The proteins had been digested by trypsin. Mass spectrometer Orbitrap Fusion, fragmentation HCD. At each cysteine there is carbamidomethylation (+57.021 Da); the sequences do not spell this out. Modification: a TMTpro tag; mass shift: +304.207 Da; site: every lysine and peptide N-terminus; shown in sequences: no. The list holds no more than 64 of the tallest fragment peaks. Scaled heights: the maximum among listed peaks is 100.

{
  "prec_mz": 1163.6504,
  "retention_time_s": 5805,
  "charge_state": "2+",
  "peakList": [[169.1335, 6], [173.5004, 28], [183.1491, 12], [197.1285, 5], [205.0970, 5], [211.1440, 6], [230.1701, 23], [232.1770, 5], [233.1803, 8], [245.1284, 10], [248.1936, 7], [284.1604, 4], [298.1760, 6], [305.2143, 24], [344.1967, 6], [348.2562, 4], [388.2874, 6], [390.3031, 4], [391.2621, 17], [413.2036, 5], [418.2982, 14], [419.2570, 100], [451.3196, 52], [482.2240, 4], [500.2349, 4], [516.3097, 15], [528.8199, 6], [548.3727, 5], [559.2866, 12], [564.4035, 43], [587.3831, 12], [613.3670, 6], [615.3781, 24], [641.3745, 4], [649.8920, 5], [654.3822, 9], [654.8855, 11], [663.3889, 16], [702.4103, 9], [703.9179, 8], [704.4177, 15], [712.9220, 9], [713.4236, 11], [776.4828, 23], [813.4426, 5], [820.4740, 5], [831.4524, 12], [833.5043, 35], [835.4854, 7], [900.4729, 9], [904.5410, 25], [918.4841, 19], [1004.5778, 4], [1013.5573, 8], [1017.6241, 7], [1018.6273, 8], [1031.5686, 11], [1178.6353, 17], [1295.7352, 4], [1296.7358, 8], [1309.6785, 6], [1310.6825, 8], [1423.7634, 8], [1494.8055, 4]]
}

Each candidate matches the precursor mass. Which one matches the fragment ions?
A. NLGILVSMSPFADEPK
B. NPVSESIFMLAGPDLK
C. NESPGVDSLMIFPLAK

Choose B, NPVSESIFMLAGPDLK.

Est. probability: 99%
Fragment ions:
PV-28 internal	169.1335
PV internal	197.1285
PVS internal	284.1604
tag ion	305.2143
a1	391.2621
PVSE internal	413.2036
b1	419.2570
y1	451.3196
PVSES internal	500.2349
b2	516.3097
y2	564.4035
a3	587.3831
b3	615.3781
b4	702.4103
y4	776.4828
b5-18	813.4426
b5	831.4524
y5	833.5043
b6-18	900.4729
y6	904.5410
b6	918.4841
b7-18	1013.5573
y7	1017.6241
y7 M+1	1018.6273
b7	1031.5686
b8	1178.6353
y9	1295.7352
b9	1309.6785
b9 M+1	1310.6825